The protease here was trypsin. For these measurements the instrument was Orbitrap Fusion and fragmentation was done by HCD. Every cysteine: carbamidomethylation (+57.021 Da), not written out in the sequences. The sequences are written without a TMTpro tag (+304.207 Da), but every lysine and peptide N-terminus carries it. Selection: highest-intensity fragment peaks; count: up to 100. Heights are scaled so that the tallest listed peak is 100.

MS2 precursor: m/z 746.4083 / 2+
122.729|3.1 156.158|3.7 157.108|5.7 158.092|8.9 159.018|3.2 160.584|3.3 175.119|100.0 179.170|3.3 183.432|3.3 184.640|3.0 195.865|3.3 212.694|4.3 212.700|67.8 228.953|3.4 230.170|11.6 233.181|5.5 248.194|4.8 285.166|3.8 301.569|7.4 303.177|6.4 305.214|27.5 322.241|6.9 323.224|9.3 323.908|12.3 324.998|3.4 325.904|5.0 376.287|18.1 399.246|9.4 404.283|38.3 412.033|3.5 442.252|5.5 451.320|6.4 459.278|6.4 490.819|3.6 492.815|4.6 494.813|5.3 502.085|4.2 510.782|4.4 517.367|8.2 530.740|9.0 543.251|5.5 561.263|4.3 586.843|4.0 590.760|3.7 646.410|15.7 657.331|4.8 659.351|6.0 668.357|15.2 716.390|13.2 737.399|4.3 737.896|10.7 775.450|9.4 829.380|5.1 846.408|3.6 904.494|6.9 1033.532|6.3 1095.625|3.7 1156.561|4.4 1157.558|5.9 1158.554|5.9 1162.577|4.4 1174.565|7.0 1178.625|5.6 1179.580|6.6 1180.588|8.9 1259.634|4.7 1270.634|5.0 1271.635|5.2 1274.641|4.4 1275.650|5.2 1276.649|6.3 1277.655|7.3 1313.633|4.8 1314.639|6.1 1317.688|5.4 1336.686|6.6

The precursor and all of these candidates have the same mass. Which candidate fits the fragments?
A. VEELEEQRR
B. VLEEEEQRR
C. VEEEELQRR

Answer: B, VLEEEEQRR. Matched b and y ions by option: 8 for A, 11 for B and 6 for C.

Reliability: 0.98
Annotation: y1 (175.12), b1 (404.28), intact tag (305.21), a1 (376.29), b3 (646.41), parent-NH3^2+ (737.90), b4 (775.45), y1-NH3 (158.09), b2 (517.37), b5 (904.49), y3 (459.28), b6 (1033.53), b8^2+ (659.35), y1-H2O (157.11), y3-NH3 (442.25), int. EEQR (543.25), b8 (1317.69), y6-NH3 (829.38), parent-H2O^2+ (737.40), y6 (846.41)